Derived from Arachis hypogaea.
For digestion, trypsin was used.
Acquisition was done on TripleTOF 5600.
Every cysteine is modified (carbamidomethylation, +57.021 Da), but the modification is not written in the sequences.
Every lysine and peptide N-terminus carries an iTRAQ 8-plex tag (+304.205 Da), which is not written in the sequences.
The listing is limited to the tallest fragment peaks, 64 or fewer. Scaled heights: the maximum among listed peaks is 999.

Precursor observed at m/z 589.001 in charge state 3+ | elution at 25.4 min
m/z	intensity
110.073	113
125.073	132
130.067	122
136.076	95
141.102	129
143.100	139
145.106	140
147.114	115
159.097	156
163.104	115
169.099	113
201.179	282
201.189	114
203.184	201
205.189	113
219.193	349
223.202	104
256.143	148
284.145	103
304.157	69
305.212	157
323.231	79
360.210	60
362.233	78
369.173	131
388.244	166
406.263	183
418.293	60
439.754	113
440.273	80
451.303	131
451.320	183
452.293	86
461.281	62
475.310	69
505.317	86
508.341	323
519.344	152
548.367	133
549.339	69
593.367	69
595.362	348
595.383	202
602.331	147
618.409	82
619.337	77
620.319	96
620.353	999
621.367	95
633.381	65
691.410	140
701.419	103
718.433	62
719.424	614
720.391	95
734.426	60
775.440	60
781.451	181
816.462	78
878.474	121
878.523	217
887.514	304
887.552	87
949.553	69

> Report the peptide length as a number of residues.
The peptide is 11 residues long.

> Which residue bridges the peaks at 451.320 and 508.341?
Between the peaks lies a gap of 57.021, matching glycine (G), for which the residue mass is 57.021.

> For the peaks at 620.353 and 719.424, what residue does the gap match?
For a gap of 99.071, the match is valine (V), with residue mass 99.068.

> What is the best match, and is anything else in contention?
1) TVDVPAPWSGK - 0.99

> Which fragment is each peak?
620.353 b3, 719.424 b4, 595.362 y3, 508.341 y2, 887.514 b6, 406.263 b1, 451.320 y1, 781.451 y4, 305.212 cleaved tag, 439.754 y5++, 701.419 b4-H2O, 816.462 b5, 949.553 y6

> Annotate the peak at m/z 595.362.
m/z 595.362 is due to y3, that is, the last 3 residues (SGK), charge 1+.